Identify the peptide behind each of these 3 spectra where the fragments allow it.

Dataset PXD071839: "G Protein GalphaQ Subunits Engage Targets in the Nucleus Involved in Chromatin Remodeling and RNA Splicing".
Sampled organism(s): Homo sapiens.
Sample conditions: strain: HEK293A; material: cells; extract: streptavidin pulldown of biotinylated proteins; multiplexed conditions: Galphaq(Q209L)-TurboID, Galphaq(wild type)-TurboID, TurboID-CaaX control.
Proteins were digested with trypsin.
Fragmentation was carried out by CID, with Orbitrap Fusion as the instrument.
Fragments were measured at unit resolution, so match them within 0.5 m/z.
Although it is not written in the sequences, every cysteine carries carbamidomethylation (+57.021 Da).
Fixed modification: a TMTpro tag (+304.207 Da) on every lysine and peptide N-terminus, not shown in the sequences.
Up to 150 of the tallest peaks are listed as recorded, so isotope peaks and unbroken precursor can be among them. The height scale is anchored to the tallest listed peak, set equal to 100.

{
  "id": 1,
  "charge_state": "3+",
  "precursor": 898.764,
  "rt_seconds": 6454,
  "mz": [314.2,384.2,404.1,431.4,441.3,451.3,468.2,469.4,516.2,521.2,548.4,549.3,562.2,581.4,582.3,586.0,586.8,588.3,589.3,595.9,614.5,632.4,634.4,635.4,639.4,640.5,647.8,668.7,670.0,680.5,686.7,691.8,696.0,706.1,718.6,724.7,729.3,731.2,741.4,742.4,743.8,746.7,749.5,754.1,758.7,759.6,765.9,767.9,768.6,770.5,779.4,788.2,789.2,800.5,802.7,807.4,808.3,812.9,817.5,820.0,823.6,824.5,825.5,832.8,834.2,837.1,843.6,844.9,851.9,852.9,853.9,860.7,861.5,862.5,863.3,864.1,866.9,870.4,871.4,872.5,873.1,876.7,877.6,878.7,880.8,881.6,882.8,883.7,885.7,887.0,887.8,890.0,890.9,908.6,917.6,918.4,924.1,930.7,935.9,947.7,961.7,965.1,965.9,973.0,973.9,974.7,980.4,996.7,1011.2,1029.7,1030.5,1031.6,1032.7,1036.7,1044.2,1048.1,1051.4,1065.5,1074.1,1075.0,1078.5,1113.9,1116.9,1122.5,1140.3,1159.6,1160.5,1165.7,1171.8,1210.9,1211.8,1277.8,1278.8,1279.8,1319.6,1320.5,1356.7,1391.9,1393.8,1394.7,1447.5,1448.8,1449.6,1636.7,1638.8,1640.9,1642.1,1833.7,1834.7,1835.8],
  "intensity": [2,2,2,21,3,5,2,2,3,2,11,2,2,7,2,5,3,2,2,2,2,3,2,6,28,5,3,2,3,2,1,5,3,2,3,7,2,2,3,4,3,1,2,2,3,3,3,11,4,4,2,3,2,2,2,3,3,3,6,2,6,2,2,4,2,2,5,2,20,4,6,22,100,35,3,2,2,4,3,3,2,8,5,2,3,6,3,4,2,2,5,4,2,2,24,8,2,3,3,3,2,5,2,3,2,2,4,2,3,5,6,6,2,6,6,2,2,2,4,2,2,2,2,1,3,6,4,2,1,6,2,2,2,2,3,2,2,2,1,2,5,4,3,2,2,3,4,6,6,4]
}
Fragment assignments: 861.5 -> y5; 862.5 -> y5 isotope; 917.6 -> b12++; 860.7 -> b11++; 431.4 -> y5++; 851.9 -> b11-H2O++; 767.9 -> b9++; 548.4 -> y2; 581.4 -> b2; 1031.6 -> y7; 635.4 -> y3; 1833.7 -> b12; 1159.6 -> b6; 1834.7 -> b12 isotope; 451.3 -> y1; 1447.5 -> b8; 870.4 -> b4; 1160.5 -> b6 isotope; 741.4 -> b3; 1319.6 -> b7; 549.3 -> y2 isotope; 468.2 -> b1; 582.3 -> b2 isotope; 1320.5 -> b7 isotope; 1032.7 -> y7 isotope
What it could be:
  YICECECQSEGIPESPK [99%]
Calculated mass: 2693.2632 Da | Explained intensity: 45% | Observed mass: 2693.270 Da

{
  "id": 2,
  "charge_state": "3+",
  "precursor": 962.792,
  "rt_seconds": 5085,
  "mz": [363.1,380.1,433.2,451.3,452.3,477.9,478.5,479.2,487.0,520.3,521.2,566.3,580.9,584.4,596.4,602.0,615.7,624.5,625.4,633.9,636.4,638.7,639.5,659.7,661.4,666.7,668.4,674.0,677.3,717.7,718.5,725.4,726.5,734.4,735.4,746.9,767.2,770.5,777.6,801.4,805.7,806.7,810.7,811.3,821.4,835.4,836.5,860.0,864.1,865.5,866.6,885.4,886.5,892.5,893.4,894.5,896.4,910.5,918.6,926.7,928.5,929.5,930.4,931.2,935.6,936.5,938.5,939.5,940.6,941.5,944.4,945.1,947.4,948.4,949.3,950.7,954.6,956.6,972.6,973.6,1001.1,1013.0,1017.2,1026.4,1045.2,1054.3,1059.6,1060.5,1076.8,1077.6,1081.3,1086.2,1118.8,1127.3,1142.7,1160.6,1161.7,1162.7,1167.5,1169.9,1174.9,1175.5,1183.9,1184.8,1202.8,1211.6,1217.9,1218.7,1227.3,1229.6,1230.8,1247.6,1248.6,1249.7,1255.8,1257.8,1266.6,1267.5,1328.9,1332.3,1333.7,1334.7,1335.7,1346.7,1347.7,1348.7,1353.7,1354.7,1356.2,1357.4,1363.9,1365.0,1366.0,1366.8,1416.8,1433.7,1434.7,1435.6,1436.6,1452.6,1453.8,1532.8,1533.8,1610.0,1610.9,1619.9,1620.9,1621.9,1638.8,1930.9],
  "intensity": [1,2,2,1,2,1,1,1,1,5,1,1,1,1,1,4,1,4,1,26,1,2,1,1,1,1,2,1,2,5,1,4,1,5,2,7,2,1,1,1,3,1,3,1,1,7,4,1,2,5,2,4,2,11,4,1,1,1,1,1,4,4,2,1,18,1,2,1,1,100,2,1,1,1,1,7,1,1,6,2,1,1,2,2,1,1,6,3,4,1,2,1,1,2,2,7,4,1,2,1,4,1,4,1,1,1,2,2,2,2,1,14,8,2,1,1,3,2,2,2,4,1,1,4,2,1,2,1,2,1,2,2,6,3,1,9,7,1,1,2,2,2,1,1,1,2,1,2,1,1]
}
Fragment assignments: 633.9 -> b9++; 1247.6 -> y13; 1433.7 -> y15; 1160.6 -> y12; 835.4 -> y9; 1059.6 -> y11; 972.6 -> y10; 717.7 -> y15++; 520.3 -> y6; 734.4 -> y8; 928.5 -> a6; 885.4 -> b5; 1346.7 -> y14; 1161.7 -> y12 isotope; 725.4 -> b4; 836.5 -> y9 isotope; 624.5 -> y13++; 1266.6 -> b9; 1060.5 -> y11 isotope; 1347.7 -> y14 isotope; 1356.2 -> b25++; 1229.6 -> y13-H2O; 1532.8 -> y16; 1452.6 -> b11; 1619.9 -> y17; 973.6 -> y10 isotope; 1267.5 -> b9 isotope; 735.4 -> y8 isotope; 1453.8 -> b11 isotope; 886.5 -> b5 isotope; 521.2 -> y6 isotope; 1533.8 -> y16 isotope; 1620.9 -> y17 isotope; 726.5 -> b4 isotope
What it could be:
  M[Oxidation]SGECAPNVSVSVSTSHTTISGGGSR as its M+1 isotope [65%]
  M[Oxidation]SGECAPN[Deamidated]VSVSVSTSHTTISGGGSR [15%]
Observed mass: 2885.354 Da (M+1 peak)

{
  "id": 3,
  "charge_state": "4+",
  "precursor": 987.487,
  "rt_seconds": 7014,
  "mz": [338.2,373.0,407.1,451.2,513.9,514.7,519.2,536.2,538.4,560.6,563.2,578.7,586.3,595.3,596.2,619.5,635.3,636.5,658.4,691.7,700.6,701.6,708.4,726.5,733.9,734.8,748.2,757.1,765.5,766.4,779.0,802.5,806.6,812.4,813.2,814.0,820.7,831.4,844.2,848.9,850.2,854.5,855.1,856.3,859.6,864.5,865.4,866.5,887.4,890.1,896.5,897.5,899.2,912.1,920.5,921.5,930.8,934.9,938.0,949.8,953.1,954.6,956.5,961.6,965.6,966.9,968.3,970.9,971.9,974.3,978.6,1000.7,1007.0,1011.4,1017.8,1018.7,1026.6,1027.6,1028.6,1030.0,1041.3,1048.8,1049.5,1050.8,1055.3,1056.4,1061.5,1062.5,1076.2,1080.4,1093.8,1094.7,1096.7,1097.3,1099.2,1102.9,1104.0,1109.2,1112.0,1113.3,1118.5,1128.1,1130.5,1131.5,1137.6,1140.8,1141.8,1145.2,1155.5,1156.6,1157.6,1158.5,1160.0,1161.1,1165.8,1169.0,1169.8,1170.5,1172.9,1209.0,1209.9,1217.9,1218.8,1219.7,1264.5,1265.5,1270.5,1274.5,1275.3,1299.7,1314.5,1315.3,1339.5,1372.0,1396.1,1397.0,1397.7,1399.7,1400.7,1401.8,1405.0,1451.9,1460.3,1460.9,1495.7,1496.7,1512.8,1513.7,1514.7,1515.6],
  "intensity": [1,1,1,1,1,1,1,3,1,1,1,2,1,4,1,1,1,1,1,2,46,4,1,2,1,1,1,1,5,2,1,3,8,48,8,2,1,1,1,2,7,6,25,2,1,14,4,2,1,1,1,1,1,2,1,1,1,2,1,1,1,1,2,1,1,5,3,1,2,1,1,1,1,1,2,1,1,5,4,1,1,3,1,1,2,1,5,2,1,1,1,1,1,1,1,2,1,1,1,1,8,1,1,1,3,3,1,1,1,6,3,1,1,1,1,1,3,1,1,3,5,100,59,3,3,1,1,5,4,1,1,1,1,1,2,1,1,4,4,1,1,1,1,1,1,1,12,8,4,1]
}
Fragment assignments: 1217.9 -> y20++; 812.4 -> y20+++; 700.6 -> b10++; 864.5 -> b6; 1512.8 -> b11; 1513.7 -> b11 isotope; 1156.6 -> b8; 1027.6 -> b7; 865.4 -> b6 isotope; 1400.7 -> b10 isotope; 1399.7 -> b10; 1028.6 -> b7 isotope; 595.3 -> y3; 1157.6 -> b8 isotope; 1048.8 -> y16++; 1169.8 -> y19++; 802.5 -> y12++; 596.2 -> y3 isotope
What it could be:
  SGNSDVYENEIPGGQYTN[Deamidated]LHFQAHSMGLGSK [75%]
  SGNSDVYENEIPGGQ[Deamidated]YTNLHFQAHSMGLGSK [5%]
  SGNSDVYEN[Deamidated]EIPGGQYTNLHFQAHSMGLGSK [5%]
  SGNSDVYENEIPGGQYTNLHFQAHSMGLGSK as its M+1 isotope [5%]
Observed mass: 3945.919 Da